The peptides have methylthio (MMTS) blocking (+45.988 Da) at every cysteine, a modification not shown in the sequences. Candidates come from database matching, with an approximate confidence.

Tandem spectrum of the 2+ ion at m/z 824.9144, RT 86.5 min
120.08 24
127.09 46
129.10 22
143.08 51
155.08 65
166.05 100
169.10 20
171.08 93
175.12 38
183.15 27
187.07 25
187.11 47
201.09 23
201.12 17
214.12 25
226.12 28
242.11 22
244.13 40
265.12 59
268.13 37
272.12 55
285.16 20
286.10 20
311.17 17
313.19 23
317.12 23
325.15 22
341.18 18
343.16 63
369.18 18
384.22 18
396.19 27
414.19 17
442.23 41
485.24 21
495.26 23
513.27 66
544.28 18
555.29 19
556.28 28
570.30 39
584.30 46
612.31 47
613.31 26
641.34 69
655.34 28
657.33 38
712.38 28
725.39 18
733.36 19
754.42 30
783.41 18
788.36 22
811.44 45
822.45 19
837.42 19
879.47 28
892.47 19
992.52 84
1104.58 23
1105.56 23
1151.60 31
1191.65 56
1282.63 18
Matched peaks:
- 166.05: y1 +M[+15.9949]
- 265.12: y2 +V
- 143.08: b2 +AA
- 272.12: b3 +E
- 343.16: b4 +A
- 442.23: b5 +V
- 584.30: b7 +AA
- 655.34: b8 +A
- 754.42: b9 +V
- 201.12: y2-CH4SO
- 325.15: b4-H2O
- 495.26: b6-H2O
- 244.13: a3
- 214.12: int(AAA)
- 313.19: int(AVAA)
Peptide call: AAEAVAAAVGTGATTAAVM[+15.9949]
Conf.: 0.99
Mods: oxidation on M19
Error: +0.3 ppm
Backbone bonds with an ion: 9 of 18
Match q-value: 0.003
Protein match: Microtubule-associated protein 1B (MAP1B, P46821)
Residues: 791-809
Observed mass: 1647.814 Da
Peptide ends: one end was not made by the enzyme

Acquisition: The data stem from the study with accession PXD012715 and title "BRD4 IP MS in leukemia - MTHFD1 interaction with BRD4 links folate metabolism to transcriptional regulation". Origin (species): Homo sapiens. The digesting enzyme was trypsin. Precursors were fragmented using HCD; instrument: Q Exactive.